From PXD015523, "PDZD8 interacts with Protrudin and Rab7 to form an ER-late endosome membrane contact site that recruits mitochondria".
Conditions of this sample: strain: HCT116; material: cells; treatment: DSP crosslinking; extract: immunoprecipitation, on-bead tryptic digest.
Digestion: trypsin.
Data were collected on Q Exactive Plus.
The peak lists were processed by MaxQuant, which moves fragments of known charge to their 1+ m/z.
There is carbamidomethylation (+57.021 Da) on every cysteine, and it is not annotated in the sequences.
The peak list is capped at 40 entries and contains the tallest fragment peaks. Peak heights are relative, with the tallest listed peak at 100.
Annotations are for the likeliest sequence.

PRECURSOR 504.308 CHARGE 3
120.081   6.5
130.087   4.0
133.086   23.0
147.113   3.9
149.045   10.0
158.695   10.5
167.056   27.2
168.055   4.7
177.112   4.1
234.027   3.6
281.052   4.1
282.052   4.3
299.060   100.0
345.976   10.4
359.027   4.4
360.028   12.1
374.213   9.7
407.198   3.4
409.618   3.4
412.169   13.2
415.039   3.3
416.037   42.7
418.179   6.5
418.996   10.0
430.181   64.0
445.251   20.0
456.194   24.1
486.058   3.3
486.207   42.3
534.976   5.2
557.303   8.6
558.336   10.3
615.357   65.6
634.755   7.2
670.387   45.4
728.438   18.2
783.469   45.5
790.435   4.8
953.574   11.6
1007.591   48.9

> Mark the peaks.
y3 +AQR 374.213
y4 +A 445.251
y5 +L 558.336
y6 +G 615.357
y7 +L 728.438
b5 557.303
b6 +L 670.387
b7 +L 783.469
b9 +LG 953.574

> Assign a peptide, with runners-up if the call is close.
RLASELLLGLAAQR
Probability: 99%